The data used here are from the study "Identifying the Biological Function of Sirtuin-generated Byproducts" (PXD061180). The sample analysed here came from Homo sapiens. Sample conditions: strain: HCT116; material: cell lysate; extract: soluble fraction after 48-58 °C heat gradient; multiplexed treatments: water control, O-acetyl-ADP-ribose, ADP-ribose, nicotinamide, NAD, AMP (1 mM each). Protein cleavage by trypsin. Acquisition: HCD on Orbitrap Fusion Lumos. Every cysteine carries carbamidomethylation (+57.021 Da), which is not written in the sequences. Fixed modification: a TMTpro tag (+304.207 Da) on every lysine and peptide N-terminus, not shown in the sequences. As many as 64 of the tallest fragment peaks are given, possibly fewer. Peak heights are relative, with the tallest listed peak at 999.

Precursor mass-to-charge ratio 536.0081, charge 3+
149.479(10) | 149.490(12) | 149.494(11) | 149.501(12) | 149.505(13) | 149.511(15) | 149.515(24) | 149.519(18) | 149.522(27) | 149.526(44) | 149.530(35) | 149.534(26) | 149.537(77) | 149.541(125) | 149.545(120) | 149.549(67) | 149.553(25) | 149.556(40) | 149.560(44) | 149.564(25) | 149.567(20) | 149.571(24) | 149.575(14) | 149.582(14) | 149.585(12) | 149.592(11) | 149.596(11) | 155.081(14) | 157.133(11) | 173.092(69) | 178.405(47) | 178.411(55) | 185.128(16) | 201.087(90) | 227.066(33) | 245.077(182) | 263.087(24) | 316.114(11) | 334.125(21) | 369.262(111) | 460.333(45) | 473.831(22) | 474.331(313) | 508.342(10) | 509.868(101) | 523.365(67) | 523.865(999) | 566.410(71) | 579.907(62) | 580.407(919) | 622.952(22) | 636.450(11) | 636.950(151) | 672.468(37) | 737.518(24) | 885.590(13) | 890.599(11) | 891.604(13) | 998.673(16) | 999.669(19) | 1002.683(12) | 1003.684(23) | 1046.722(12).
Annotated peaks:
263.087  y2+
334.125  y3+
737.518  b1+
369.262  b1++
474.331  b3++
1046.722  b4+
523.865  b4++
580.407  b5++
636.950  b6++
672.468  b7++
245.077  y2-H2O+
316.114  y3-H2O+
157.133  internal IA-CO
173.092  internal AE-CO
185.128  internal IA
201.087  internal AE
Proposed peptides:
1. KPLVIIAED, confident, 99%
Calculated monoisotopic mass: 1604.9998 Da
Precursor mass error: +1.6 ppm
Cleavages seen: 6 of 8
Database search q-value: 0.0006
Protein: 60 kDa heat shock protein, mitochondrial (HSPD1, P10809)
Protein positions: 269-277
Precursor neutral mass: 1605.002 Da
Order not fixed by the main ion series: P2-L3, E8-D9